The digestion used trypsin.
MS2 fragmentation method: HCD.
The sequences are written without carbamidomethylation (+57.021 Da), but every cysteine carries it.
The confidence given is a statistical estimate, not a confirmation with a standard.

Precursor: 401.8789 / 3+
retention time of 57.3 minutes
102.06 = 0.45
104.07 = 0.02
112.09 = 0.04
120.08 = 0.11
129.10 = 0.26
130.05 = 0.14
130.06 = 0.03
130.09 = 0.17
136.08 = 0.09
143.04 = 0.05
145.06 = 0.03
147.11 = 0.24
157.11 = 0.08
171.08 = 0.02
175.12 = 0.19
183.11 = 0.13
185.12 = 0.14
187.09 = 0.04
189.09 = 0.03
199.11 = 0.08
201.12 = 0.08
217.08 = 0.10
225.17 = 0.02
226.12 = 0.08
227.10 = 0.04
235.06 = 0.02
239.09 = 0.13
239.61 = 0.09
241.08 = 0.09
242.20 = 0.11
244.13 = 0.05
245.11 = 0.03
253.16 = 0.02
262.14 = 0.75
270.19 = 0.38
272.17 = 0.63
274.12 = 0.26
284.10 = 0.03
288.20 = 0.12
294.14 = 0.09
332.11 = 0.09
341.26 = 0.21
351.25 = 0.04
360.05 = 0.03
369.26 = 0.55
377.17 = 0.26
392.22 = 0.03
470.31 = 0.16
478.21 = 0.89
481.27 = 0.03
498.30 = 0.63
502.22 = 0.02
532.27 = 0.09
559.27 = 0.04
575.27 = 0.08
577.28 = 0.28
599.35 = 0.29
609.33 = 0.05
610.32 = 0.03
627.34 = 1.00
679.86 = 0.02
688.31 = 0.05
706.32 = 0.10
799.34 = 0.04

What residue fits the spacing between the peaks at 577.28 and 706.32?
Gap of 129.04 observed, consistent with residue mass 129.04 for glutamate (E).

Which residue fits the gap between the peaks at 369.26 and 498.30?
A residue mass of 129.04, that of glutamate (E), matches the observed gap of 129.04.

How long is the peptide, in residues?
It has 10 residues.

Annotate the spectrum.
627.34 b5; 478.21 y4; 262.14 y2; 498.30 b4; 369.26 b3; 102.06 imm E; 270.19 b2; 599.35 a5; 577.28 y5; 129.10 y1-18; 377.17 y3; 147.11 y1; 341.26 a3; 130.09 y1-17; 470.31 a4; 183.11 int(VT-18); 242.20 a2; 706.32 y6; 217.08 int(TD); 239.61 y4^2; 332.11 int(TDD); 201.12 int(VT); 609.33 b5-18; 244.13 y2-18; 688.31 y6-18; 559.27 y5-18; 351.25 b3-18; 112.09 imm R-17; 481.27 b4-17; 610.32 b5-17; 245.11 y2-17; 189.09 y3^2; 253.16 b2-17

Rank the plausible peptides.
RLVEEVTDDK
Certainty: near certain

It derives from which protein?
Guanosine-3',5'-bis(diphosphate) 3'-pyrophosphohydrolase MESH1 (HDDC3, Q8N4P3), residues 84 to 93.